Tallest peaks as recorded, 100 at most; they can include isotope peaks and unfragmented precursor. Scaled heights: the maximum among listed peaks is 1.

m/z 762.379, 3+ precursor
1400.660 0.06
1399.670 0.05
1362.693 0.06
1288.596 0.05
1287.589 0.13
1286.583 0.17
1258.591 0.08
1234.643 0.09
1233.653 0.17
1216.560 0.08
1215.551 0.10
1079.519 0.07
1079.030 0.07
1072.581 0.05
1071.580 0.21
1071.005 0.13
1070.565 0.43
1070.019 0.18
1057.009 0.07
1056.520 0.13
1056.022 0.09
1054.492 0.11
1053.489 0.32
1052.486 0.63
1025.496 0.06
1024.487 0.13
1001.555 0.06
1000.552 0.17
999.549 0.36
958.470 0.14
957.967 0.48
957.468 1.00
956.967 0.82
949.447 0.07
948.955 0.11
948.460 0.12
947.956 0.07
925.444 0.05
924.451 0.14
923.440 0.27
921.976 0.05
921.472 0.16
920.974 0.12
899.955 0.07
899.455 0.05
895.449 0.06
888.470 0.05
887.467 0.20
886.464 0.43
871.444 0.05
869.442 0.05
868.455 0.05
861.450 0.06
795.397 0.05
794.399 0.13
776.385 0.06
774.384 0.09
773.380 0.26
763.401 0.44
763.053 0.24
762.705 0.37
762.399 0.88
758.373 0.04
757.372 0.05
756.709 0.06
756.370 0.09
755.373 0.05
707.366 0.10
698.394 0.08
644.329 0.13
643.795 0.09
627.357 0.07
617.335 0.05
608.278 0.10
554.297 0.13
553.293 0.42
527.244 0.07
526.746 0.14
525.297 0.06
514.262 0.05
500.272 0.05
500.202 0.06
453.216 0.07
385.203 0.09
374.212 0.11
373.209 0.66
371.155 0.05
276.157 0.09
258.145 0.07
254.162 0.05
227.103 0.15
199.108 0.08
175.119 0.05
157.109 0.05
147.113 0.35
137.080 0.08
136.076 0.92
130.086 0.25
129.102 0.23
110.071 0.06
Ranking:
1) RPMPAPGSEEYALLERDPEK 99%
Mods: none; Elemental formula: C99H157N27O33S; Backbone bonds with an ion: 15 of 19; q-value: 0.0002; Measured neutral mass: 2284.115 Da; Order not fixed by the main ion series: R1-P2, P4-A5, P6-G7, E15-R16
Explained peaks:
147.11: y(1)
276.16: y(2)
373.21: y(3)
773.38: y(6)
886.46: y(7)
999.55: y(8)
1233.65: y(10)
617.34: y(10)(2+)
1362.69: y(11)
254.16: b(2)
385.20: b(3)
553.29: b(5)
707.37: b(7)
794.40: b(8)
923.44: b(9)
1052.49: b(10)
526.75: b(10)(2+)
1215.55: b(11)
608.28: b(11)(2+)
1286.58: b(12)
643.80: b(12)(2+)
1399.67: b(13)
899.46: b(16)(2+)
956.97: b(17)(2+)
1070.02: b(19)(2+)
129.10: y(1)-H2O
130.09: y(1)-NH3
258.15: y(2)-H2O
755.37: y(6)-H2O
868.46: y(7)-H2O
869.44: y(7)-NH3
1056.02: y(19)-H2O(2+)
776.39: b(8)-H2O
453.22: b(9)-H2O(2+)
947.96: b(17)-H2O(2+)
948.46: b(17)-NH3(2+)
525.30: a(5)
895.45: a(9)
1024.49: a(10)
1258.59: a(12)
756.37: precursor-H2O(3+)
199.11: internal-PE-CO
227.10: internal-PE
371.16: internal-PGSE
500.20: internal-PGSEE
514.26: internal-LERD
136.08: imm. Y
137.08: imm. Y M+1
374.21: y(3) M+1
527.24: b(10)(2+) M+1
554.30: b(5) M+1
756.71: precursor-H2O(3+) M+1
774.38: y(6) M+1
795.40: b(8) M+1
887.47: y(7) M+1
888.47: y(7) M+2
899.96: b(16)(2+) M+1
924.45: b(9) M+1
948.96: b(17)-NH3(2+) M+1
957.47: b(17)(2+) M+1
957.97: b(17)(2+) M+2
958.47: b(17)(2+) M+3
1000.55: y(8) M+1
1001.56: y(8) M+2
1025.50: a(10) M+1
1053.49: b(10) M+1
1054.49: b(10) M+2
1056.52: y(19)-H2O(2+) M+1
1216.56: b(11) M+1
1287.59: b(12) M+1
1288.60: b(12) M+2

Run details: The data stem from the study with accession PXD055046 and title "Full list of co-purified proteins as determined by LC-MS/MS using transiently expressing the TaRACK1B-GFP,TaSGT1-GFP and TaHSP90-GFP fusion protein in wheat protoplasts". The sample was obtained from Triticum aestivum. Sample details: material: protoplasts; genotype: transient expression of TaSGT1-GFP; treatment: bait TaSGT1-GFP; time: 16 h after transfection; extract: immunoprecipitation eluate. Proteins were subjected to digestion with trypsin. The spectra were recorded with HCD fragmentation.